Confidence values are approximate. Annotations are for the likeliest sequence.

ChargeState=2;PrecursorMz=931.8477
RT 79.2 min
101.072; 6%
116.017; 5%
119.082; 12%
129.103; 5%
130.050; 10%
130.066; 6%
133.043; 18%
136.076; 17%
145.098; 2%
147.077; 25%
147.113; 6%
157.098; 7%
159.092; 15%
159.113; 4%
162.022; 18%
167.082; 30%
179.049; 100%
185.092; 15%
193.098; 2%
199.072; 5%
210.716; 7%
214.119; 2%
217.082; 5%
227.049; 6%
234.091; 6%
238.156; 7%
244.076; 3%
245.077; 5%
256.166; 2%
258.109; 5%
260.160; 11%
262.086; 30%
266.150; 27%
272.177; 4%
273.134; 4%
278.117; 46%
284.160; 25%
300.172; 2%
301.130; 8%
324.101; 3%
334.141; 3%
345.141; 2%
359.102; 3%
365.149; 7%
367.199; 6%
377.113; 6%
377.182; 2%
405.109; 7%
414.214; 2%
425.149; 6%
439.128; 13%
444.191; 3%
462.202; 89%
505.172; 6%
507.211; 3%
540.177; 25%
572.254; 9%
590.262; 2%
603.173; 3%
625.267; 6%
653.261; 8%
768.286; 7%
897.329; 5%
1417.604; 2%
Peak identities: Imm-Q at 101.07; Imm-C(cam) at 133.04; Imm-Y at 136.08; internal PS-CO at 157.10; internal PS-H2O at 167.08; y1 at 179.05; internal PS at 185.09; internal SE-H2O at 199.07; internal SE at 217.08; a2 at 234.09; b2-H2O at 244.08; internal DE at 245.08; internal EQ at 258.11; b2 at 262.09; internal PSV-H2O at 266.15; y2 at 278.12; internal PSV at 284.16; internal C[Carbamidomethyl]Y at 324.10; internal SEQ at 345.14; internal EC[Carbamidomethyl]S-H2O at 359.10; y3 at 365.15; internal EC[Carbamidomethyl]S at 377.11; internal DEC[Carbamidomethyl] at 405.11; b3 at 425.15; internal C[Carbamidomethyl]YD at 439.13; y4-H2O at 444.19; y4 at 462.20; internal C[Carbamidomethyl]SEQ at 505.17; internal YDID at 507.21; b4 at 540.18; y5-H2O at 572.25; y5 at 590.26; a5 at 625.27; b5 at 653.26; b6 at 768.29; b7 at 897.33
Shortlist: {"TC[Carbamidomethyl]YDIDEC[Carbamidomethyl]SEQPSVC[Carbamidomethyl]": "99%"}
Modifications: carbamidomethylation on C2, carbamidomethylation on C8 and carbamidomethylation on C15
Chemical formula: C73H111N19O32S3
Calculated monoisotopic mass: 1861.6805 Da
Backbone bonds with an ion: 11 of 14
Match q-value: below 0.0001
Protein: Nidogen-1 (NID1, P14543)
Residues: 707-721
Organism: Homo sapiens
Neutral mass: 1861.681 Da
Cleavage: one end was not made by the enzyme
Stretches of unproven order: T1-C2, C8-E10

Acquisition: The sample derives from Homo sapiens. Sample conditions: material: brain microvessels; extract: tryptic peptides (FASP). The peptides come from proteins digested with trypsin. Setup: Q Exactive HF, HCD.